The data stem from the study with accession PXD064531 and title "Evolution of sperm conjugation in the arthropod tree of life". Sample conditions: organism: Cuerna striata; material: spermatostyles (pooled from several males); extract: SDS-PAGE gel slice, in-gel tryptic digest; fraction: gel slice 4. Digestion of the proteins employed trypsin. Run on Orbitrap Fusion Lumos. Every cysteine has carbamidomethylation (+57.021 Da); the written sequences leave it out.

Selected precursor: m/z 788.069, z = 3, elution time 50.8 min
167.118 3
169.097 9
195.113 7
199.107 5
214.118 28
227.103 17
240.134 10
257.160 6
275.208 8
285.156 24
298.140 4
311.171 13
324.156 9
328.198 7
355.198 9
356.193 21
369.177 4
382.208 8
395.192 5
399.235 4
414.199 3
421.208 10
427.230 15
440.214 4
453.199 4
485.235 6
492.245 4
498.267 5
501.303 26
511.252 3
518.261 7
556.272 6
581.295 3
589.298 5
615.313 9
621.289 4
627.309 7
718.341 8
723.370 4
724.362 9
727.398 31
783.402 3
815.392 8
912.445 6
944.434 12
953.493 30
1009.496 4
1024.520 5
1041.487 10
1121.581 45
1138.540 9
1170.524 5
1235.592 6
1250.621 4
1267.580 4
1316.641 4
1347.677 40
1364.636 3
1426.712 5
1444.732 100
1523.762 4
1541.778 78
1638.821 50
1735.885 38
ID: AAAAAAAEPPPPPEPAPEPEPEKK
Match probability: 99%
Monoisotopic mass: 2361.1852 Da
Explained intensity: 83%
Bonds covered: 16 of 23
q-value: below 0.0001
Observed mass: 2361.185 Da
Residues whose order the peaks leave open: P15-A16, P17-E18, P19-E20, P21-E22
Annotation: 167.12 = PP-28 internal, 169.10 = PA internal, 195.11 = PP internal, 199.11 = EP-28 internal, 214.12 = b3, 227.10 = EP internal, 257.16 = a4, 275.21 = y2, 285.16 = b4, 298.14 = AEP internal, 324.16 = EPP internal, 328.20 = a5, 355.20 = y6-18(2+), 356.19 = b5, 369.18 = AAEP internal, 395.19 = AEPP internal, 399.24 = a6, 421.21 = EPPP internal, 427.23 = b6, 453.20 = PEPE internal, 492.25 = PPEPA internal, 498.27 = b7, 501.30 = y4, 518.26 = PPPPE internal, 581.30 = PEPEK internal, 589.30 = PPPEPA internal, 615.31 = PPPPPE internal, 621.29 = PEPAPE internal, 627.31 = b8, 724.36 = b9, 727.40 = y6, 953.49 = y8, 1121.58 = y10, 1250.62 = y11, 1347.68 = y12, 1426.71 = y13-18, 1444.73 = y13, 1523.76 = y14-18, 1541.78 = y14, 1638.82 = y15, 1735.89 = y16